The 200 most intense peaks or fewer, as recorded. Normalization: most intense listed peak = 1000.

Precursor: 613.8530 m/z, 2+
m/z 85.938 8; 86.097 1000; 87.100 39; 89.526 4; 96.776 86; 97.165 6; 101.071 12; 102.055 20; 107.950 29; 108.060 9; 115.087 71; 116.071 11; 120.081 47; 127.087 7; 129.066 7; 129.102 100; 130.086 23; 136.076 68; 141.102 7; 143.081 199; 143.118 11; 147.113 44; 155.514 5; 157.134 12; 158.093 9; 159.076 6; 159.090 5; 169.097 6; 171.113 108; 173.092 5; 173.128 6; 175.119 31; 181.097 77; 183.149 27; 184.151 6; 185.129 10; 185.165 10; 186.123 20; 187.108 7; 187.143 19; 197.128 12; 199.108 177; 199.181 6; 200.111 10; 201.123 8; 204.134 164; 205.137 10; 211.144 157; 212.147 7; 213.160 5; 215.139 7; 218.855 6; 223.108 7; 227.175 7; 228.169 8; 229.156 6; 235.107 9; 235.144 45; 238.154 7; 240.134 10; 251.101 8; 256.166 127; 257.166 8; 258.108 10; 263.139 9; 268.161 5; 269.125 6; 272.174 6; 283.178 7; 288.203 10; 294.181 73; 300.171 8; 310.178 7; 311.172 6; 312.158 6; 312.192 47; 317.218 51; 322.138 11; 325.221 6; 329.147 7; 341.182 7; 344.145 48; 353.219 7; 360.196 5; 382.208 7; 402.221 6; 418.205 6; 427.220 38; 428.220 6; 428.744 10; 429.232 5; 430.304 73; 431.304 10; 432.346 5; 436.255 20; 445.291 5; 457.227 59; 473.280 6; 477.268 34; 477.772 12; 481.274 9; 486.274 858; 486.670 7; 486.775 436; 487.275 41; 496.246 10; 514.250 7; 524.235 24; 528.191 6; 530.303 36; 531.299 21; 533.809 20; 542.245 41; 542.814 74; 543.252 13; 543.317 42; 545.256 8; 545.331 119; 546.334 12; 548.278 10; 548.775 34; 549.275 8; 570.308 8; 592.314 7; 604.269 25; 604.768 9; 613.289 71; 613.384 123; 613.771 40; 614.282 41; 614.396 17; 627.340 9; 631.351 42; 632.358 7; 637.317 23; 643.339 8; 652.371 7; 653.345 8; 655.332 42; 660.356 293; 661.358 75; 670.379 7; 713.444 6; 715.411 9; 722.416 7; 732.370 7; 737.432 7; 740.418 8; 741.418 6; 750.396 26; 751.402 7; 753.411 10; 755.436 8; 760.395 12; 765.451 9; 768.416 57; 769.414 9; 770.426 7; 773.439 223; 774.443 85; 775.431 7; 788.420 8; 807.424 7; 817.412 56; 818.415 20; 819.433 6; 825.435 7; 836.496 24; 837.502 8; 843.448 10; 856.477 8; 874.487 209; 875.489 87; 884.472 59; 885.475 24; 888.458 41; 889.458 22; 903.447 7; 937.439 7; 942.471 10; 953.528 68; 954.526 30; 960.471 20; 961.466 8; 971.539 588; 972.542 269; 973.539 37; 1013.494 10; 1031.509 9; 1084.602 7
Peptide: AALPTIN(+0.98)DLIGK
Estimated confidence: confident
Elemental formula: C55H95N13O18
Theoretical neutral mass: 1225.6918 Da
Error: -0.3 ppm
Backbone bonds with an ion: 10 of 11
Measured neutral mass: 1225.691 Da
Order not fixed by the main ion series: none
Peak identities:
- 86.097: Imm-L/I
- 486.274: y9 2+
- 971.539: y9
- 486.775: y9 2+ isotope
- 660.356: y6
- 972.542: y9 isotope
- 773.439: y7
- 874.487: y8
- 143.081: b2
- 199.108: internal PT
- 204.134: y2
- 211.144: internal LP
- 256.166: b3
- 545.331: y5
- 171.113: internal IG
- 129.102: y1-H2O
- 875.489: y8 isotope
- 774.443: y7 isotope
- 181.097: internal PT-H2O
- 661.358: y6 isotope
- 542.814: y10 2+
- 294.181: internal LPT-H2O
- 430.304: y4
- 115.087: a2
- 953.528: y9-H2O
- 457.227: internal IN(+0.98)DL
- 317.218: y3
- 344.145: internal IN(+0.98)D
- 312.192: internal LPT
- 147.113: y1
- 543.317: y10 2+ isotope
- 655.332: internal PTIN(+0.98)DL
- 487.275: y9 2+ 2nd isotope
- 542.245: internal PTIN(+0.98)D
- 87.100: Imm-L/I isotope
- 427.220: internal PTIN(+0.98)
- 973.539: y9 2nd isotope
- 477.268: y9-H2O 2+
- 954.526: y9-H2O isotope
- 183.149: internal LP-CO
- 130.086: y1-NH3
- 186.123: y2-H2O
- 436.255: b5-H2O
- 533.809: y10-H2O 2+
- 187.143: internal TI-CO
- 543.252: internal PTIN(+0.98)D isotope
- 197.128: internal TI-H2O
- 477.772: y9-H2O 2+ isotope
- 157.134: internal AL-CO
- 546.334: y5 isotope
- 143.118: internal IG-CO
- 431.304: y4 isotope
- 428.744: y8-H2O 2+
- 185.129: internal AL
- 205.137: y2 isotope
- 200.111: internal PT isotope
- 228.169: a3
- 755.436: y7-H2O
- 856.477: y8-H2O
- 257.166: b3 isotope
- 353.219: b4
- 227.175: internal LI
- 187.108: y2-NH3
- 212.147: internal LP isotope
- 215.139: internal TI
- 238.154: b3-H2O
- 199.181: internal LI-CO
- 428.220: internal PTIN(+0.98) isotope
- 184.151: internal LP-CO isotope
- 325.221: a4
- 429.232: y8-NH3 2+

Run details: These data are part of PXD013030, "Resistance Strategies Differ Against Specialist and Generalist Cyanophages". The sample: organism: Synechococcus; treatment: cyanophage infection. Digest: trypsin. MS2 spectra: HCD, acquired on Q Exactive.